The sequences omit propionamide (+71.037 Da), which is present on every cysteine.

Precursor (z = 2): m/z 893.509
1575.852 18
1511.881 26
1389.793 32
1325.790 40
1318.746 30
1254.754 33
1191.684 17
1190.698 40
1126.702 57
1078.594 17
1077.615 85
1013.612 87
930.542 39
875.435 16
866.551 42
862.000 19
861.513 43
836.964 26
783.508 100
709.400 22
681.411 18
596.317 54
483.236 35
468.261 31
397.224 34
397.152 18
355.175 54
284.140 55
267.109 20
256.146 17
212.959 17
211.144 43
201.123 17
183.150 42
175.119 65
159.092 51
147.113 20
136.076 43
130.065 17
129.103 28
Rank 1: LPWAQLFM[Oxidation]PTIALLR
Certainty: 99%
Molecular formula: C86H136N20O19S | Calculated mass: 1785.0011 Da | Explained intensity: 83% | Cleavages seen: 9 of 14 | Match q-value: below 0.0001 | Protein's organism: Bos taurus | Order not shown by the fragments: P9-L14
Identified fragments: 159.092 (imm(W)) | 175.119 (y1) | 183.150 (a2) | 211.144 (b2) | 256.146 (int(PW-CO)) | 284.140 (int(PW)) | 355.175 (int(PWA)) | 397.224 (b3) | 468.261 (b4) | 483.236 (int(PWAQ)) | 596.317 (b5) | 681.411 (a6) | 709.400 (b6) | 783.508 (y7) | 836.964 (y14++) | 861.513 (precursor-CH4SO++) | 866.551 (y8-CH4SO) | 930.542 (y8) | 1013.612 (y9-CH4SO) | 1077.615 (y9) | 1126.702 (y10-CH4SO) | 1190.698 (y10) | 1254.754 (y11-CH4SO) | 1318.746 (y11) | 1325.790 (y12-CH4SO) | 1389.793 (y12) | 1511.881 (y13-CH4SO) | 1575.852 (y13)

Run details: The biological source of the sample is Bos taurus. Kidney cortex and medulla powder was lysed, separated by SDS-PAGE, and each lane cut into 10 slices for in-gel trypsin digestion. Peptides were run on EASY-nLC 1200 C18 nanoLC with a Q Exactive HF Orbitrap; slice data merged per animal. Experimental condition: strain: German Holstein; material: kidney cortex and medulla; medium: total mixed ration, 15% crude protein. The protease used was trypsin. For these measurements the instrument was Q Exactive HF.